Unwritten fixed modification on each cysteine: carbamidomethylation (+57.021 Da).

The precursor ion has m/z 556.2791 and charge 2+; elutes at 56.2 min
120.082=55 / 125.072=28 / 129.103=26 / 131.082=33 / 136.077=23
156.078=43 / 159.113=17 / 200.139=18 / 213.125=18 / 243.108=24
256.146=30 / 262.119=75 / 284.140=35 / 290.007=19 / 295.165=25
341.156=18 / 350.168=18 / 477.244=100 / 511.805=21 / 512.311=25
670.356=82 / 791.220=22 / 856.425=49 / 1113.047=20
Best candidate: SAPWGLGSISH
ID confidence: very strong, 99%
PTMs: none
Formula: C50H74N14O15
Calculated mass: 1110.5458 Da
Intensity explained: 48%
Bond coverage: 5 of 10
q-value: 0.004
From protein: Alkaline protease 1 (alp1, P12547)
Observed mass: 1110.544 Da
Termini: one end was not made by the enzyme
Order not shown by the fragments: S1-A2, G5-I9
Fragment matches:
- y1, 156.078
- y2, 243.108
- y7, 670.356
- y8, 856.425
- y9^2, 477.244
- a2, 131.082
- internal-PW-CO, 256.146
- internal-PW, 284.140

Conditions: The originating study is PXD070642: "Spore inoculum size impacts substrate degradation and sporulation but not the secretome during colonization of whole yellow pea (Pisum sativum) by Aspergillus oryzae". The study's record names Lathyrus oleraceus and Aspergillus oryzae RIB40. Aqueous extracts of colonized peas; SDC lysis, TCEP/CAA reduction-alkylation, Lys-C/trypsin digestion, C18 cleanup; nanoLC C18 85 min gradient, Orbitrap Exploris 480 DDA HCD, technical triplicates. Sample details: material: aqueous extract of colonized pea; time: 7 days; medium: whole yellow pea (solid-state fermentation). Enzyme used for proteolysis: trypsin. The instrument used was Orbitrap Exploris 480.